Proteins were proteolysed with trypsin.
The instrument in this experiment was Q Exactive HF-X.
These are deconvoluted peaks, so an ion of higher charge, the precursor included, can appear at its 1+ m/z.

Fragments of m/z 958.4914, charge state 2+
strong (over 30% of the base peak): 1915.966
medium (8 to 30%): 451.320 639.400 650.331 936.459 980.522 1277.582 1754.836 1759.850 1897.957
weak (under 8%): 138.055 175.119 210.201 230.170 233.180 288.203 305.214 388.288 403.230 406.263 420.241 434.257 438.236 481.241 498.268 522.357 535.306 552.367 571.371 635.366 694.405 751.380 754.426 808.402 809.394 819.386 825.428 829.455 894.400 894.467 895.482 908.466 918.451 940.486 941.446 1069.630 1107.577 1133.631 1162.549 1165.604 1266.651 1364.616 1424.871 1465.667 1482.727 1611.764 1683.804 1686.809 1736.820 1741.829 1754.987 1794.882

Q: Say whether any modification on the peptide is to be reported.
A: Yes - a TMTpro tag on the N-terminus and a TMTpro tag on K12.

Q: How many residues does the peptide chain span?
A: Peptide length = 12 residues.

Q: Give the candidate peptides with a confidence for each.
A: [TMTpro]-ETDTGQPEDSTK[TMTpro]
P(correct): 0.99

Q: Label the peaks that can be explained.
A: y1 451.32, y2 552.37, y3 639.40, y4 754.43, y6 980.52, y8 1165.60, y9 1266.65, y11 1482.73, b1 434.26, b2 535.31, b3 650.33, b4 751.38, b5 808.40, b6 936.46, b8 1162.55, b9 1277.58, b10 1364.62, b11 1465.67, b6-H2O 918.45, a1 406.26, a6 908.47, p 1915.97, intact tag 305.21

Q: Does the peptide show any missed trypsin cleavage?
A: There are none.

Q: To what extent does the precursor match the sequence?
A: Calculated m/z 958.4907 implies an error of +0.8 ppm.

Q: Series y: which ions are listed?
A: y1, y2, y3, y4, y6, y8, y9 and y11.

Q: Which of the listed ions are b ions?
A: b1, b2, b3, b4, b5, b6, b8, b9, b10 and b11.